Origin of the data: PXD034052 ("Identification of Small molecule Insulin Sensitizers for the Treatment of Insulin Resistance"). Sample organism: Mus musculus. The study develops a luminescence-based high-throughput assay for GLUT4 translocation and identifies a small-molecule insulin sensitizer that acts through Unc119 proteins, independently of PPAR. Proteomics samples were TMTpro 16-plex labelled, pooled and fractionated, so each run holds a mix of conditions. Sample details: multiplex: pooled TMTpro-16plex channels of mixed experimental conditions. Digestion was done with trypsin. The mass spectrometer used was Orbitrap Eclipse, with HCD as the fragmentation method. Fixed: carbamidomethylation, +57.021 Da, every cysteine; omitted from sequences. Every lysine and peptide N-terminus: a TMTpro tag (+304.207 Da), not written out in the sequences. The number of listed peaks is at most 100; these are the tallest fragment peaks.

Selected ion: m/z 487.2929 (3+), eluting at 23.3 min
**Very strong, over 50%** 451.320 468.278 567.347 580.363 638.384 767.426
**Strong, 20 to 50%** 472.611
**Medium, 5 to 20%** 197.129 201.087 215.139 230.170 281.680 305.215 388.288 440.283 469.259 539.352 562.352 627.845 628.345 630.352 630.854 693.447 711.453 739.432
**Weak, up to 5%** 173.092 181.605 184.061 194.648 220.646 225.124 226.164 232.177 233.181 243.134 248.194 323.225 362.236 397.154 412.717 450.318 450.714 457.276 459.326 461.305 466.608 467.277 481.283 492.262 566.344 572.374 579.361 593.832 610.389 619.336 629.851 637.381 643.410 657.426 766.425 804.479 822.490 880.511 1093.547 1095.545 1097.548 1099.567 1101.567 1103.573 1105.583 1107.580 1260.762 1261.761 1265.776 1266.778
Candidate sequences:
  YVAEIEK (prob. 0.99)
PTMs: only the fixed ones
Formula: C55[13C]14H112N10[15N]4O19
Calculated mass: 1458.8579 Da
Precursor error: -0.7 ppm
Cleavages seen: 6 of 6
From protein: Proteasome subunit alpha type-7 (Psma7, Q9Z2U0)
Location: 228-234
Taxon: Mus musculus
Observed mass: 1458.857 Da
Order not fixed by the main ion series: none
Peak labels: 173.09 = AE-CO internal, 201.09 = AE internal, 215.14 = EI-CO internal, 225.12 = EI-H2O internal, 226.16 = y1^2+, 243.13 = EI internal, 281.68 = y2-H2O^2+, 305.22 = tag ion, 440.28 = a1, 451.32 = y1, 468.28 = b1, 539.35 = a2, 562.35 = y2-H2O, 567.35 = b2, 580.36 = y2, 610.39 = a3, 638.38 = b3, 693.45 = y3, 739.43 = a4, 767.43 = b4, 804.48 = y4-H2O, 822.49 = y4, 880.51 = b5